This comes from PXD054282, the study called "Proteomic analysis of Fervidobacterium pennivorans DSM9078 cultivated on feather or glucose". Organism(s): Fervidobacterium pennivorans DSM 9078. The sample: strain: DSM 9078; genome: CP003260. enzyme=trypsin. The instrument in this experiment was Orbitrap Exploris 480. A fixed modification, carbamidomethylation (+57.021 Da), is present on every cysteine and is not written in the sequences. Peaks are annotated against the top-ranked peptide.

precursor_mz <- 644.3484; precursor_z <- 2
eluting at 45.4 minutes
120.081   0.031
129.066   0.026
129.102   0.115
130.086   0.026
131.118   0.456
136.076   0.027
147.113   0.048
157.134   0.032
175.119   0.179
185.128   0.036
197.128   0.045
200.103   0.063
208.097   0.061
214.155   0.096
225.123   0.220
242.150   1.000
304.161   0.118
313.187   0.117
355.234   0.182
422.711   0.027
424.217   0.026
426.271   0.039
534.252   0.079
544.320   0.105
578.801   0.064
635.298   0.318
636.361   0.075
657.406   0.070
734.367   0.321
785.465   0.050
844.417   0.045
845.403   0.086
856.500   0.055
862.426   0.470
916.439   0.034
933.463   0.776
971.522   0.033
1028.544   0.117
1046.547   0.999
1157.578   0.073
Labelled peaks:
157.134  int(LA-CO)
175.119  y1+
185.128  int(LA)
200.103  int(AQ)
214.155  a2+
225.123  b2-NH3+
242.150  b2+
304.161  y2+
313.187  int(QLA)
355.234  b3+
422.711  y7-H2O++
426.271  b4+
534.252  y4+
578.801  y10-H2O++
635.298  y5+
734.367  y6+
844.417  y7-H2O+
845.403  y7-NH3+
862.426  y7+
916.439  y8-NH3+
933.463  y8+
1028.544  y9-H2O+
1046.547  y9+
1157.578  y10-NH3+
Likeliest peptide: LQLAQVTTEER
Estimated confidence: 99%
Next best: -
Monoisotopic mass: 1286.6830 Da; Precursor error: -0.6 ppm; Bond coverage: 8 of 10; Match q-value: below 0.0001; Neutral mass: 1286.682 Da; Termini: one end was not made by the enzyme; Order taken from the database: L1-Q2, T8-E9